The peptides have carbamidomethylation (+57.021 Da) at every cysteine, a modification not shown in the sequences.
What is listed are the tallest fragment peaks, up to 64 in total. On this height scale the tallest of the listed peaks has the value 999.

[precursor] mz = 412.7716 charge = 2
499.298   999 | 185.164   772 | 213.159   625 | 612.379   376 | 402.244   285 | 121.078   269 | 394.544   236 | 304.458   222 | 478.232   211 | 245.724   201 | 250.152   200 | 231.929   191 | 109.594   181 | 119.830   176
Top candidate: VILPGLGR (probable)
PTMs: none | Elemental formula: C38H69N11O9 | Calculated monoisotopic mass: 823.5280 Da | Precursor error: +0.8 ppm | Share of listed intensity explained: 66% | Bond coverage: 3 of 7 | Source protein: tRNA-binding domain-containing protein (LOC112292069, A0A2K1L6P8) | Location: 203-210 | Species: Physcomitrium patens | Residues whose order the peaks leave open: V1-I2, G5-R8
Peak identities:
| m/z | ion |
|---|---|
| 185.16 | a2 |
| 213.16 | b2 |
| 250.15 | y5(2+) |
| 402.24 | y4 |
| 499.30 | y5 |
| 612.38 | y6 |

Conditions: Source species: Physcomitrium patens. Enzyme: trypsin. How were the spectra acquired? On Q Exactive, using HCD.